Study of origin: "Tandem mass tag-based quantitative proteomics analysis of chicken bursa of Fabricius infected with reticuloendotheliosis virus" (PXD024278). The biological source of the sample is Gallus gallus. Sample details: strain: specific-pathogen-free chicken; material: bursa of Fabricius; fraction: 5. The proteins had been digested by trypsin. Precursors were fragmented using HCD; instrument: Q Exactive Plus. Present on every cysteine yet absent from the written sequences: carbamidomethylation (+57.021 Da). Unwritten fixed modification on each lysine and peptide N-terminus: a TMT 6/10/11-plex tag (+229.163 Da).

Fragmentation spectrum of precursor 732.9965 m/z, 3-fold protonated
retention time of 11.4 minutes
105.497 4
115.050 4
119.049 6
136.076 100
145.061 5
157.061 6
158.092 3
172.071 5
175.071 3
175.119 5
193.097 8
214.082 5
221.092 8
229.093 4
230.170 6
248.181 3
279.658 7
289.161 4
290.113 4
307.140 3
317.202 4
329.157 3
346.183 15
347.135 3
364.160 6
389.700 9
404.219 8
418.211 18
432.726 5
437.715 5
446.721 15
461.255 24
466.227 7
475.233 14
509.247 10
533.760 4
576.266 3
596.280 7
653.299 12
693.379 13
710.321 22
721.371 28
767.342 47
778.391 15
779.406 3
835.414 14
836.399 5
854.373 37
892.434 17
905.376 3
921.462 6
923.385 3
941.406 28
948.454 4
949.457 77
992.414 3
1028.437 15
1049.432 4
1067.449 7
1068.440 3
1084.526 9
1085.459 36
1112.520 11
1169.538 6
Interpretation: SSGPYGGGGYGSSSGGGSYGGGR
Probability correct: 99%
PTMs: only the fixed ones
Precursor mass error: +0.3 ppm
Bonds covered: 19 of 22
From protein: RRM domain-containing protein (RCJMB04_6o1, Q5ZLB3)
Position in protein: 344-366
Organism: Gallus gallus
Measured neutral mass: 2195.968 Da
Order not shown by the fragments: S2-G3, P4-Y5
Fragment annotation: 136.076: imm(Y) | 949.457: b9 | 767.342: y9 | 854.373: y10 | 1085.459: y13 | 721.371: b5 | 941.406: y11 | 461.255: b3 | 710.321: y8 | 892.434: b8 | 346.183: y4 | 1028.437: y12 | 778.391: b6 | 835.414: b7 | 693.379: a5 | 653.299: y7 | 1112.520: b10 | 509.247: y5 | 1084.526: a10 | 193.097: int(YG-CO) | 221.092: int(YG) | 596.280: y6 | 1067.449: y13-H2O | 230.170: intact tag | 921.462: a9 | 1169.538: b11 | 157.061: int(SS-H2O) | 175.119: y1 | 145.061: int(SG) | 172.071: int(GGG) | 229.093: int(GGGG) | 317.202: b1 | 115.050: int(GG) | 289.161: y3 | 329.157: y4-NH3 | 158.092: y1-NH3 | 175.071: int(SS) | 1068.440: y13-NH3